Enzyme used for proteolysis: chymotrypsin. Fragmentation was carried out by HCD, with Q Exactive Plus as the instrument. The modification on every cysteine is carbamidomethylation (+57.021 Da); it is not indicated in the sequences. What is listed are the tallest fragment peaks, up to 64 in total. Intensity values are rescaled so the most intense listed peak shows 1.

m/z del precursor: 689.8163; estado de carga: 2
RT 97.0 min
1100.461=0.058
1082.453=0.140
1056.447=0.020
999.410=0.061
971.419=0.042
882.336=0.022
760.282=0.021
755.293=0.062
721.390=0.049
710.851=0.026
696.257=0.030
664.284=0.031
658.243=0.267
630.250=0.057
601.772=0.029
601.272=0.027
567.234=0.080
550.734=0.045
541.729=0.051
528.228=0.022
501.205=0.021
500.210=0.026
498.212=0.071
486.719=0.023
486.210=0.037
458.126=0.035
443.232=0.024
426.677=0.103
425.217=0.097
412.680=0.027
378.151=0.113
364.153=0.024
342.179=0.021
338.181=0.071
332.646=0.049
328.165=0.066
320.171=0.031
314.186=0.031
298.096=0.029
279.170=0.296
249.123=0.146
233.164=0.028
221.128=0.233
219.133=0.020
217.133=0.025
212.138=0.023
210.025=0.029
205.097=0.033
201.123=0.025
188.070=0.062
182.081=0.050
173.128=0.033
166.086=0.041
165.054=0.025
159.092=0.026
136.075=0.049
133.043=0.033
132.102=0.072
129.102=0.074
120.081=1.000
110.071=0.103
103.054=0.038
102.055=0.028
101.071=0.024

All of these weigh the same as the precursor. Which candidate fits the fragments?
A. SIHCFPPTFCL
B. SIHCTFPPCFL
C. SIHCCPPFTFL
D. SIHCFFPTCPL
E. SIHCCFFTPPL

Pick C, SIHCCPPFTFL. Matching b and y ions: 4 for A, 7 for B, 14 for C, 4 for D and 6 for E.

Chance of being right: 0.99
Labelled peaks: imm(H) (110.071) | imm(F) (120.081) | y1 (132.102) | imm(C(cam)) (133.043) | a2 (173.128) | b2 (201.123) | int FT-CO (221.128) | int FT (249.123) | y2 (279.170) | int HC (298.096) | b3-H2O (320.171) | b3 (338.181) | int PPF (342.179) | b6++ (378.151) | b7++ (426.677) | int HCC (458.126) | b4 (498.212) | b8++ (500.210) | b9-H2O++ (541.729) | b9++ (550.734) | a5 (630.250) | b5 (658.243) | y6 (721.390) | b6 (755.293) | a8 (971.419) | b8 (999.410) | b9-H2O (1082.453) | b9 (1100.461)